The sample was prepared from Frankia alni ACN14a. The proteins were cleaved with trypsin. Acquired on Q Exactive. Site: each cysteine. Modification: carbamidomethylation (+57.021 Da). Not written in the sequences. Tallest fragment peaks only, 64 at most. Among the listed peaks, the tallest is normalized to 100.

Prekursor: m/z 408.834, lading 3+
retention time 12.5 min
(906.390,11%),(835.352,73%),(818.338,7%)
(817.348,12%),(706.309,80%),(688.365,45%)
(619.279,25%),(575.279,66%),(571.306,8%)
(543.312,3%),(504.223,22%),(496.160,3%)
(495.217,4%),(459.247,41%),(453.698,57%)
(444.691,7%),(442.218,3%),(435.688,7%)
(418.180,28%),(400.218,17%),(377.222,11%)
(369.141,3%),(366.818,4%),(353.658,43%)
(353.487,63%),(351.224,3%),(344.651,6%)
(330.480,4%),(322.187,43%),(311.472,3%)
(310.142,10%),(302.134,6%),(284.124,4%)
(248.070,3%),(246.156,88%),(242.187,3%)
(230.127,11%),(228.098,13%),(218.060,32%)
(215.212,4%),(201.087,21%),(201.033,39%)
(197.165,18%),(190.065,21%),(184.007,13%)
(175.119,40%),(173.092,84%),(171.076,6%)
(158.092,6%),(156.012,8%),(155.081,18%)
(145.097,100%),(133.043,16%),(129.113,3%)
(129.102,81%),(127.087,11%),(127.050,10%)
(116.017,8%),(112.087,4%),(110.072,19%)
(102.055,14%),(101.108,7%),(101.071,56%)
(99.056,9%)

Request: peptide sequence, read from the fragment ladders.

The precursor is at m/z 408.834, its charge is 3+, and its neutral mass is 1223.480 Da.

Beginning at water plus a proton (19.018), read the y ions from the C-terminus:
y1 175.119: +156.101 = R
y2 322.187: +147.068 = F
y3 459.247: +137.060 = H
y4 619.279: +160.032 = C(+57.02)
y5 706.309: +87.030 = S
y6 835.352: +129.043 = E
y7 906.390: +71.038 = A
From the last y ion to the whole peptide (MH+): 318.10 = an unassigned stretch

Reading, N- to C-terminus: [gap 318.10]AESCHFR (unresolved stretches are given as masses).

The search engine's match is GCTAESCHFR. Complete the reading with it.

- GC[Carbamidomethyl]T: calculated 318.100, observed 318.10
Whole peptide: calculated 1223.481 Da, measured 1223.480.

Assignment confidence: confident, 99%
Peak identities:
m/z 175.119: y_1
m/z 322.187: y_2
m/z 459.247: y_3
m/z 230.127: y_3²⁺
m/z 619.279: y_4
m/z 310.142: y_4²⁺
m/z 706.309: y_5
m/z 353.658: y_5²⁺
m/z 835.352: y_6
m/z 418.180: y_6²⁺
m/z 906.390: y_7
m/z 453.698: y_7²⁺
m/z 504.223: y_8²⁺
m/z 218.060: b_2
m/z 158.092: y_1-NH3
m/z 442.218: y_3-NH3
m/z 344.651: y_5-H2O²⁺
m/z 817.348: y_6-H2O
m/z 444.691: y_7-H2O²⁺
m/z 495.217: y_8-H2O²⁺
m/z 190.065: a_2
m/z 145.097: int(TA-CO)
m/z 155.081: int(TA-H2O)
m/z 173.092: int(TA)
m/z 201.087: int(AE)
m/z 248.070: int(SC)
m/z 284.124: int(TAE-H2O)
m/z 302.134: int(TAE)
m/z 102.055: immonium E
m/z 110.072: immonium H
m/z 112.087: immonium R-NH3
m/z 129.113: immonium R
m/z 133.043: immonium C(cam)